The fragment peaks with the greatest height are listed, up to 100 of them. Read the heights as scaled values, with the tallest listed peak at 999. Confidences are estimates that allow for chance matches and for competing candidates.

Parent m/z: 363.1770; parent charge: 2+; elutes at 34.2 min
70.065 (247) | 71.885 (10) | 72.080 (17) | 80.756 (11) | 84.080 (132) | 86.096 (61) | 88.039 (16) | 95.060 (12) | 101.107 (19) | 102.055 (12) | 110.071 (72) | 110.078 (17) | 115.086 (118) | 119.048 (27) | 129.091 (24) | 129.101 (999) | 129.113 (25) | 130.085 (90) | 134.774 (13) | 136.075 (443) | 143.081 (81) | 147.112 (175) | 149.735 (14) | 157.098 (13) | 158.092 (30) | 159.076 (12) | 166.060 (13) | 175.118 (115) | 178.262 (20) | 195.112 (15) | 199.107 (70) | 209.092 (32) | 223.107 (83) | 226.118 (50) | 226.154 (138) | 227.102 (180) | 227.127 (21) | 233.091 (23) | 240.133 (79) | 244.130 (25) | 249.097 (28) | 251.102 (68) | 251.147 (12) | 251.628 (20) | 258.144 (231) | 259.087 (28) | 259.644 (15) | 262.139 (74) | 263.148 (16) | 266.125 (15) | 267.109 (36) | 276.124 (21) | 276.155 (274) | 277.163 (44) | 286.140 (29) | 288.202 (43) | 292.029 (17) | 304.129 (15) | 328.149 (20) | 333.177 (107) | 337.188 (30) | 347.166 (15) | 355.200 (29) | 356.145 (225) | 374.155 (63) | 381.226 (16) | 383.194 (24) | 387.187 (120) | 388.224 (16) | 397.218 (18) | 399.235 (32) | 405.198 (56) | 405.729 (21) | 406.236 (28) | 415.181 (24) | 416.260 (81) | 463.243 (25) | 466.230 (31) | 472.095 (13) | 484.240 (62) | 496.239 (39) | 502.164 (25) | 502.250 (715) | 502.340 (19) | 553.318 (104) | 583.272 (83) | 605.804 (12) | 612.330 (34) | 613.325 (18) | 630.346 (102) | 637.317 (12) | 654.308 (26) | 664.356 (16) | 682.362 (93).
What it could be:
1) AASYADK - confident
Modifications: none | Chemical formula: C31H48N8O12 | Calculated mass: 724.3392 Da | Mass error: +0.4 ppm | Matched intensity: 35% | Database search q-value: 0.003 | Observed mass: 724.339 Da | Stretches of unproven order: none
Fragment assignments:
immonium K-NH3: 84.080
immonium D: 88.039
immonium K: 101.107
a2: 115.086
y1-H2O: 129.101
y1-NH3: 130.085
immonium Y: 136.075
b2: 143.081
y1: 147.112
y2-H2O: 244.130
y2: 262.139
y3: 333.177
y4: 496.239
y5: 583.272
y6: 654.308

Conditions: Recorded for this sample: organism: Saccharomyces cerevisiae. The protease used was trypsin. Fragmentation mode: HCD.